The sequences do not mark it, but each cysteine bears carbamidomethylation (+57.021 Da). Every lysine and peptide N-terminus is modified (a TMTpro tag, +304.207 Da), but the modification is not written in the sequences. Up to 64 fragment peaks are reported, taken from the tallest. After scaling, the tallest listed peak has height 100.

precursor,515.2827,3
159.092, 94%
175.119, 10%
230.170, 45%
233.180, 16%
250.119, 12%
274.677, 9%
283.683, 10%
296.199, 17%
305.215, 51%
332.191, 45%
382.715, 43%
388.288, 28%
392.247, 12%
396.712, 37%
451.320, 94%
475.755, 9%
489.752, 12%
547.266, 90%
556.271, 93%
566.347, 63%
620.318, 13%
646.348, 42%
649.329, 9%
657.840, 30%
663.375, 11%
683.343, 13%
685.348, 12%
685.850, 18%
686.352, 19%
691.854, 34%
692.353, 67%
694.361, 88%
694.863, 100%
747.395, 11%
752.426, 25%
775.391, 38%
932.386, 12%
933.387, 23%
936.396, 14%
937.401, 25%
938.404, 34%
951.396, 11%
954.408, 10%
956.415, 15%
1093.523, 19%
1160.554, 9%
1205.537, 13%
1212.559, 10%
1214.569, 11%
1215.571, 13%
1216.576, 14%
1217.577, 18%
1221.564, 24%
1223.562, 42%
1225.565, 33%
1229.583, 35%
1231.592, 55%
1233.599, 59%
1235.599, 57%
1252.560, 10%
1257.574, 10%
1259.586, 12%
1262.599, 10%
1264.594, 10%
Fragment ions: imm(W) (159.092); b2++ (274.677); intact tag (305.215); b3++ (332.191); b1 (392.247); b4++ (396.712); y1 (451.320); b5++ (489.752); b6++ (547.266); y2 (566.347); b3-NH3 (646.348); b3 (663.375); y3 (752.426); b4-NH3 (775.391); b6 (1093.523)
Rank 1: SRDEWDK
ID confidence: 0.99
Not ruled out: nothing close
PTMs: only the fixed ones; Formula: C55[13C]14H108N14[15N]4O21; Calculated monoisotopic mass: 1542.8288 Da; Bonds covered: 6 of 6; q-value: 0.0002; Observed mass: 1542.826 Da; Order not fixed by the main ion series: none

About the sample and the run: Organism(s): Rattus norvegicus. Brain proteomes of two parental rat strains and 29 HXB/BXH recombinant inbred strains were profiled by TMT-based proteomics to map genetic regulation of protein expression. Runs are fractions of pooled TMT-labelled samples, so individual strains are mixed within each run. Conditions of this sample: material: whole brain. Enzymatic digestion was performed using trypsin. Instrument: Orbitrap Fusion, HCD.